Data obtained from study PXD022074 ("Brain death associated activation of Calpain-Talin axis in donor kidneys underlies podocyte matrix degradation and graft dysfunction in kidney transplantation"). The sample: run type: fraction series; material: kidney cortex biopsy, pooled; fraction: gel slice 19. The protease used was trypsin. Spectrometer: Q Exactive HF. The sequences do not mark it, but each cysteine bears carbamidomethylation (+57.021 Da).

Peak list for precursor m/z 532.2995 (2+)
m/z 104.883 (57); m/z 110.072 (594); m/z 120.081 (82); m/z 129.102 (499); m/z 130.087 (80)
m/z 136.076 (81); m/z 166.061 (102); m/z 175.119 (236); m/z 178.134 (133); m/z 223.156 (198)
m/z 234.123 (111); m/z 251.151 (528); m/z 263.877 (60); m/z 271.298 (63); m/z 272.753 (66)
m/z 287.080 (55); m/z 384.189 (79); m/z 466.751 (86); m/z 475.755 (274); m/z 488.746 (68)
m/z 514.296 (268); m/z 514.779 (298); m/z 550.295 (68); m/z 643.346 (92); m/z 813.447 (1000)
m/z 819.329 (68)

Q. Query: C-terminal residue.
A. R, arginine.

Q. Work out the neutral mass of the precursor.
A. 1062.584 Da, calculated as (m/z − 1.00728) × 2.

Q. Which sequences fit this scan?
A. LHGIEIPER
Assignment confidence: firm, 99%

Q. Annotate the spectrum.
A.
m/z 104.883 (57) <none>; m/z 110.072 (594) <imm H>; m/z 120.081 (82) <none>; m/z 129.102 (499) <none>; m/z 130.087 (80) <none>
m/z 136.076 (81) <none>; m/z 166.061 (102) <none>; m/z 175.119 (236) <y1>; m/z 178.134 (133) <none>; m/z 223.156 (198) <a2>
m/z 234.123 (111) <none>; m/z 251.151 (528) <b2>; m/z 263.877 (60) <none>; m/z 271.298 (63) <none>; m/z 272.753 (66) <none>
m/z 287.080 (55) <none>; m/z 384.189 (79) <y3-NH3>; m/z 466.751 (86) <y8-H2O++>; m/z 475.755 (274) <y8++>; m/z 488.746 (68) <none>
m/z 514.296 (268) <y4>; m/z 514.779 (298) <none>; m/z 550.295 (68) <b5>; m/z 643.346 (92) <y5>; m/z 813.447 (1000) <y7>
m/z 819.329 (68) <none>

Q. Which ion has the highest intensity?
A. Assignment for m/z 813.447: y7, i.e. the last 7 residues (GIEIPER), charge 1+.

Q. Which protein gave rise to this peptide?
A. Iron-sulfur cluster co-chaperone protein HscB (HSCB, Q8IWL3), residues 144 to 152.